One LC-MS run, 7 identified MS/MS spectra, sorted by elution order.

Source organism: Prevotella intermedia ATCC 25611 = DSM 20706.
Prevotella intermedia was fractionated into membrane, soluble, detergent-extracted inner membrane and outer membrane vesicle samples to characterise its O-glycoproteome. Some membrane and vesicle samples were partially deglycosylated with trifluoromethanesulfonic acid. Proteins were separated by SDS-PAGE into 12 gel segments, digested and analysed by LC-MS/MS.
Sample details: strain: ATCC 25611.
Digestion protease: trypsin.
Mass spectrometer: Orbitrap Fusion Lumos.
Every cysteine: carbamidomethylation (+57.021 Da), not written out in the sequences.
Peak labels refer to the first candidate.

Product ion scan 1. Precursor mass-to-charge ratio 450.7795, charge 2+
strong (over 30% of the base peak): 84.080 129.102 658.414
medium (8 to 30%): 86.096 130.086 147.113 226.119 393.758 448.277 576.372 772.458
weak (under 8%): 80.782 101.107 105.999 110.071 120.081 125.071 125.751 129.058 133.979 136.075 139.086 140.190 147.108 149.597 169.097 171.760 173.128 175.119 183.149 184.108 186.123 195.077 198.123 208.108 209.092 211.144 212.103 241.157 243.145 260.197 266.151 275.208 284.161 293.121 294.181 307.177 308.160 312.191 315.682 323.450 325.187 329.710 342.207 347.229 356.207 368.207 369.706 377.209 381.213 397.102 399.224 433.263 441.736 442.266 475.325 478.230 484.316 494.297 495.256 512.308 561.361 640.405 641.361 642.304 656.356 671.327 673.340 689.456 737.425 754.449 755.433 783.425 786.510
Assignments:
imm. K-NH3 84.08
imm. L/I 86.10
a1 101.11
y1-H2O 129.10
y1-NH3 130.09
y1 147.11
b2-NH3 226.12
b2 243.15
y2 260.20
internal-PIT-H2O 294.18
internal-PIT 312.19
internal-NPI 325.19
y6(2+) 329.71
y3 347.23
internal-PITS 399.22
prec-NH3(2+) 442.27
y4 448.28
internal-PITSI 512.31
y5 561.36
y6-H2O 640.41
b6 641.36
y6 658.41
b7-NH3 737.43
b7 754.45
y7-NH3 755.43
y7 772.46
Best candidate: KNPITSIK 99%

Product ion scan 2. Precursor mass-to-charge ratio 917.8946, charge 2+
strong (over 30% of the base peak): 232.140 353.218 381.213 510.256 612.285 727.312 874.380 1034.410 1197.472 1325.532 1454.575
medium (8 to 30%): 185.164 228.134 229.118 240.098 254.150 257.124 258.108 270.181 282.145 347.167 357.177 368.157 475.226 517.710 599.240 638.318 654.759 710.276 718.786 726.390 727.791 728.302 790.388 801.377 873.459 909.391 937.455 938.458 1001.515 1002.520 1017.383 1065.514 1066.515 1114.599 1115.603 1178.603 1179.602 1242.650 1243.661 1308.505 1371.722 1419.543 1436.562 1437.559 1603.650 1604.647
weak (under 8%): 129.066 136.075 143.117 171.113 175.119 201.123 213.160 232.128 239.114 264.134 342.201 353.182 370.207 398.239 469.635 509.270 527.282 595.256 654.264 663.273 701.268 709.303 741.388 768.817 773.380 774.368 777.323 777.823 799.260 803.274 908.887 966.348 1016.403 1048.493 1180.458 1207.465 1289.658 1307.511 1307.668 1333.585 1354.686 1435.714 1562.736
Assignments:
imm. Y 136.08
internal-GL-CO 143.12
internal-GL 171.11
y1 175.12
internal-LV-CO 185.16
internal-VE-CO 201.12
internal-LV 213.16
internal-VE 229.12
y2 232.14
internal-EQ-H2O 240.10
a3 254.15
internal-EQ 258.11
b3-H2O 264.13
internal-GLV 270.18
b3 282.15
internal-LVE 342.20
y3 347.17
a4 353.22
internal-VEQ 357.18
b4 381.21
y4 475.23
b5 510.26
y8(2+) 517.71
y5-NH3 595.26
y9(2+) 599.24
y5 612.29
b6 638.32
y10-H2O(2+) 654.26
y10-NH3(2+) 654.76
y10(2+) 663.27
y6-H2O 709.30
y11-H2O(2+) 718.79
y6 727.31
y11(2+) 727.79
y12-NH3(2+) 768.82
a7 773.38
y12(2+) 777.32
y12(2+) iso1 777.82
b7 801.38
y7 874.38
prec-H2O(2+) 908.89
y8-H2O 1016.40
y8-NH3 1017.38
y8 1034.41
y9 1197.47
y10-H2O 1307.51
y10-NH3 1308.51
y10 1325.53
y11-H2O 1436.56
y11-NH3 1437.56
y11 1454.58
b13 1603.65
b13 iso1 1604.65
Best candidate: [Gln->pyro-Glu]-QGLVEQYCFDHQDGR 99%

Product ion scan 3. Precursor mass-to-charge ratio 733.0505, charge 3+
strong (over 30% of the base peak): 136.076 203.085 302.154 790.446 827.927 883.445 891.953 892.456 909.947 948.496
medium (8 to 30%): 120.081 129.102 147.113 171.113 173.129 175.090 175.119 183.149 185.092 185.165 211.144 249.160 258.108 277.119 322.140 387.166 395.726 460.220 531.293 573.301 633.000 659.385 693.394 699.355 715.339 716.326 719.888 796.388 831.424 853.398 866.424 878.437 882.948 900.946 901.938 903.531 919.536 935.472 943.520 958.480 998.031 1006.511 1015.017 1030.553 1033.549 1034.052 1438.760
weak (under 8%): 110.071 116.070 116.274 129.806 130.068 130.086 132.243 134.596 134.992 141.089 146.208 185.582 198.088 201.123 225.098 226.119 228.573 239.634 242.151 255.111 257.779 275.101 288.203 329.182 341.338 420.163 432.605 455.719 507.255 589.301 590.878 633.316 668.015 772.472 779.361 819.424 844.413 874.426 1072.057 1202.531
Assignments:
imm. F 120.08
a2 175.09
y1 175.12
b2 203.09
y2 288.20
b3 302.15
internal-IQS 329.18
y4 531.29
y5 659.39
y11(2+) 719.89
y6 772.47
y13(2+) 827.93
y14-H2O(2+) 882.95
y14-NH3(2+) 883.45
y14(2+) 891.95
y14(2+) iso1 892.46
y7 919.54
y15(2+) 948.50
y16(2+) 998.03
y17(2+) 1033.55
y17(2+) iso1 1034.05
y11 1438.76
Best candidate: MAVIQSEFEKDFIKENLR 99%

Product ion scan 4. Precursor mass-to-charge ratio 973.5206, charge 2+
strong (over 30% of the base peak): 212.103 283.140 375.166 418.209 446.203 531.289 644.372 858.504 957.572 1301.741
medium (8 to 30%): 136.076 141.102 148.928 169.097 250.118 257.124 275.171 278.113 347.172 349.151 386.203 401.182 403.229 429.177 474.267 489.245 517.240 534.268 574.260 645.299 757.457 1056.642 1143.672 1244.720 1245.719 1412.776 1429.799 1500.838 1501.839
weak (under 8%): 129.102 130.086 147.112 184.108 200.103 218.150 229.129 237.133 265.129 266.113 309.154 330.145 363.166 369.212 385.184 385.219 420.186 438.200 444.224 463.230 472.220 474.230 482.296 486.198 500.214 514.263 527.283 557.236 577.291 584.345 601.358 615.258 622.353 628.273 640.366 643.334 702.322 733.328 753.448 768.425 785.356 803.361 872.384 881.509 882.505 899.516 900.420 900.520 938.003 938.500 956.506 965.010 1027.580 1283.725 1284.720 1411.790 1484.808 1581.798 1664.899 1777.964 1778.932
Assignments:
y1-H2O 129.10
y1-NH3 130.09
imm. Y 136.08
a2 141.10
y1 147.11
b2 169.10
internal-PN-CO 184.11
internal-AQ 200.10
internal-PN 212.10
y2 218.15
internal-NY-CO 250.12
internal-AQG 257.12
b3-H2O 265.13
b3-NH3 266.11
y3 275.17
internal-NY 278.11
b3 283.14
internal-NYA 349.15
internal-YAQ 363.17
internal-PNY 375.17
y4-H2O 385.22
y4-NH3 386.20
y4 403.23
a4 418.21
internal-YAQG 420.19
b4-NH3 429.18
b4 446.20
y5 474.27
a5 489.25
b5-NH3 500.21
y6-NH3 514.26
b5 517.24
y6 531.29
internal-PNYAQ 574.26
b6-NH3 628.27
y7 644.37
b6 645.30
b7 702.32
y8 757.46
b8-H2O 785.36
b8 803.36
y9 858.50
b9-H2O 872.38
y19(2+) 938.00
y19(2+) iso1 938.50
y10 957.57
prec-NH3(2+) 965.01
y11 1056.64
y12 1143.67
y13 1244.72
y13 iso1 1245.72
y14-H2O 1283.73
y14-NH3 1284.72
y14 1301.74
y15-H2O 1411.79
y15-NH3 1412.78
y15 1429.80
y16 1500.84
y16 iso1 1501.84
Best candidate: APNYAQGTSVVTLIGAQGAK 99%

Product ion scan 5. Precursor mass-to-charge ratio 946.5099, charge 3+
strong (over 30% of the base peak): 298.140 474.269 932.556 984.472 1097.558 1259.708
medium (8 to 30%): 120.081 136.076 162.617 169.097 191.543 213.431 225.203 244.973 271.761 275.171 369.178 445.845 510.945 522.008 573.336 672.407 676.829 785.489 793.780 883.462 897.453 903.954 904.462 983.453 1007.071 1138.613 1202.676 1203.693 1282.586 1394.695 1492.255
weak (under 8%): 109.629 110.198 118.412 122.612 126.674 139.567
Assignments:
imm. F 120.08
internal-PA 169.10
y3 275.17
internal-PAE 298.14
internal-PAEA 369.18
y5 474.27
y6 573.34
y7 672.41
y8 785.49
b18(2+) 903.95
b18(2+) iso1 904.46
y9 932.56
b9 984.47
b10 1097.56
y12 1202.68
y13 1259.71
b13 1394.70
Best candidate: VDAQADRIDIPAEALGNGVFIVVAQGAK 90%

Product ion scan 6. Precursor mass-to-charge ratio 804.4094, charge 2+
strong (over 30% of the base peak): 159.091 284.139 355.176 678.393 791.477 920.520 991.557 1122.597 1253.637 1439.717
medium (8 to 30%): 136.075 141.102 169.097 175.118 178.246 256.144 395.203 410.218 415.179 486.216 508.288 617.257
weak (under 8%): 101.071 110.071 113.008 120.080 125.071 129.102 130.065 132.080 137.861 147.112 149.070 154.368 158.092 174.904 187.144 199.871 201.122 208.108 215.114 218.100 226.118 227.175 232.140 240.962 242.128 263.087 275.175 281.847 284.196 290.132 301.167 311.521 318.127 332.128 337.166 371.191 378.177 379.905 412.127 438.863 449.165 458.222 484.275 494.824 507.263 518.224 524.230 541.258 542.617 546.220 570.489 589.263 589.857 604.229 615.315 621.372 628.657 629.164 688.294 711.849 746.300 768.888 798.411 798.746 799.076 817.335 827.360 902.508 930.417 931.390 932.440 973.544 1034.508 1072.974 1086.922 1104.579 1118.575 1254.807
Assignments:
imm. Y 136.08
a2 141.10
y1-NH3 158.09
imm. W 159.09
b2 169.10
y1 175.12
y2-NH3 215.11
internal-II 227.18
y2 232.14
internal-PW-CO 256.14
internal-MM 263.09
internal-PW 284.14
internal-IGI 284.20
internal-WM-CO 290.13
internal-WM 318.13
internal-MAE 332.13
b3-H2O 337.17
b3 355.18
internal-AEIG 371.19
y3-NH3 378.18
y3 395.20
internal-PWM 415.18
internal-WMM 449.17
a4 458.22
b4 486.22
y4 508.29
internal-PWMM 546.22
a5 589.26
b5 617.26
y5 621.37
y6 678.39
b6 688.29
y12-NH3(2+) 711.85
internal-PWMMAE 746.30
y13(2+) 768.89
y7 791.48
b7 817.34
y8-H2O 902.51
y8 920.52
b8 930.42
y9-H2O 973.54
y9 991.56
y10-H2O 1104.58
y10 1122.60
y11 1253.64
y12 1439.72
Best candidate: APWMMAEIGIIYGR 99%

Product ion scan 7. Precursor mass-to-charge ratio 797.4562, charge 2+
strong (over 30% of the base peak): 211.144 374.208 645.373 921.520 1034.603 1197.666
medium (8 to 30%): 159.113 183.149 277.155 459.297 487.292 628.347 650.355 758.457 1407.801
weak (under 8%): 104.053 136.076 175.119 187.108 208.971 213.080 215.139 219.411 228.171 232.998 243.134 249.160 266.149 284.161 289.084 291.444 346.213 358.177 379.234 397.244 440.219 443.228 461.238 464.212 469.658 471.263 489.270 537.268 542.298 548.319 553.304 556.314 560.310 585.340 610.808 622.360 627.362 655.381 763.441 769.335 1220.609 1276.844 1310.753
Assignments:
imm. Y 136.08
a2 159.11
y1 175.12
internal-PL-CO 183.15
b2 187.11
internal-PL 211.14
internal-LY-CO 249.16
b3-H2O 266.15
internal-LY 277.16
b3 284.16
internal-PPY 358.18
internal-PLY 374.21
b4-H2O 379.23
b4 397.24
internal-YIY 440.22
internal-YLPP 471.26
internal-PLYI 487.29
b5-H2O 542.30
y4 548.32
internal-LYIY 553.30
b5 560.31
y5-NH3 628.35
y5 645.37
internal-PLYIY 650.36
b6-H2O 655.38
y6 758.46
internal-PLYIYL 763.44
y7 921.52
y8 1034.60
y9 1197.67
y10 1310.75
y11 1407.80
Best candidate: SVPLYIYLPPYLR 99%